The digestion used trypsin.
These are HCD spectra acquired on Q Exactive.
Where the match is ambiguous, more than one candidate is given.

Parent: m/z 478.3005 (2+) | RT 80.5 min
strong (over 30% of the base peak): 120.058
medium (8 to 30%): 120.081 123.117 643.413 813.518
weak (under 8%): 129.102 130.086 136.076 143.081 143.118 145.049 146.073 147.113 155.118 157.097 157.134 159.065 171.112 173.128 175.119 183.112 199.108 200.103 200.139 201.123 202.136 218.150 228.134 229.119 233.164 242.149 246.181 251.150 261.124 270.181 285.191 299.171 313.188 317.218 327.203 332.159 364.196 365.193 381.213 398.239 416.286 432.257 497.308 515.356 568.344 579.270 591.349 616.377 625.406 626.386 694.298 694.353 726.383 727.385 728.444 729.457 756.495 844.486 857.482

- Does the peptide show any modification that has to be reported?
  Yes - carbamylation on the N-terminus.

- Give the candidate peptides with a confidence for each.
  * [Carbamyl]-VGLQVVAVK [strong, 85%]
* something else [very weak, 15%]

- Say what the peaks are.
  147.113 y1, 246.181 y2, 317.218 y3, 416.286 y4, 515.356 y5, 643.413 y6, 756.495 y7, 813.518 y8, 143.081 b1, 200.103 b2, 313.188 b3, 129.102 y1-H2O, 130.086 y1-NH3, 626.386 y6-NH3, 285.191 a3, 270.181 int(VVA), 299.171 int(GLQ), 327.203 int(QVV), 398.239 int(GLQV)

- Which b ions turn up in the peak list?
  b1, b2 and b3.

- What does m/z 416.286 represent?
  That's y4 at m/z 416.286, in other words the last 4 residues (VAVK), charge 1+.

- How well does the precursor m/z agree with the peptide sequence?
  The mass error is +0.2 ppm, as the calculated m/z is 478.3004.

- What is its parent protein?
  60 kDa heat shock protein, mitochondrial (HSPD1, P10809), residues 293 to 301.